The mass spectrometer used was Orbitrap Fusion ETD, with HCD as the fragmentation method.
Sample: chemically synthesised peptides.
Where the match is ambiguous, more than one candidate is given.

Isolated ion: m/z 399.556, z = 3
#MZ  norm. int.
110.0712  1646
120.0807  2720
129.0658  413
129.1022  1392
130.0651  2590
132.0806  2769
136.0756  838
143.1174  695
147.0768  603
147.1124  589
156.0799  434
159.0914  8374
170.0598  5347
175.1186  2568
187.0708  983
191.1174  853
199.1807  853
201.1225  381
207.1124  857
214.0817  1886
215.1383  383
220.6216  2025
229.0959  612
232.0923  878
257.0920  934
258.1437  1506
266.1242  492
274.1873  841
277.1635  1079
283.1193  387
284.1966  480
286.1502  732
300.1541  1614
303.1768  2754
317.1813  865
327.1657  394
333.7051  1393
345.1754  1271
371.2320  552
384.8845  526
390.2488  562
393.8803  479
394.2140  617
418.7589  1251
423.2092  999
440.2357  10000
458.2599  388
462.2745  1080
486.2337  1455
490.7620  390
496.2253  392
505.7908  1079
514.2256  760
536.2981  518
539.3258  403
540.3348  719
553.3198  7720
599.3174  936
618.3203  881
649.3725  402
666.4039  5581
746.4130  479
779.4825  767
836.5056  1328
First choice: WSSGLLIHQR (0.99)
Chemical formula: C54H85N17O14; Matched intensity: 63%; Bond coverage: 9 of 9; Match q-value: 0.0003; Observed mass: 1195.646 Da; Order taken from the database: none
What each peak is: 440.2357 = y_3, 159.0914 = Imm-W, 553.3198 = y_4, 666.4039 = y_5, 303.1768 = y_2, 175.1186 = y_1, 220.6216 = y_3²⁺, 214.0817 = internal-SSG-H2O, 110.0712 = Imm-H, 258.1437 = internal-SGL, 333.7051 = y_5²⁺, 836.5056 = y_7, 345.1754 = internal-SSGL, 418.7589 = y_7²⁺, 462.2745 = y_8²⁺, 277.1635 = y_4²⁺, 505.7908 = y_9²⁺, 423.2092 = y_3-NH3, 232.0923 = internal-SSG, 779.4825 = y_6, 286.1502 = y_2-NH3, 394.2140 = p-NH3³⁺ M+1, 390.2488 = y_6²⁺, 371.2320 = internal-SGLL, 536.2981 = y_4-NH3, 266.1242 = internal-HQ, 284.1966 = internal-GLL, 393.8803 = p-NH3³⁺, 649.3725 = y_5-NH3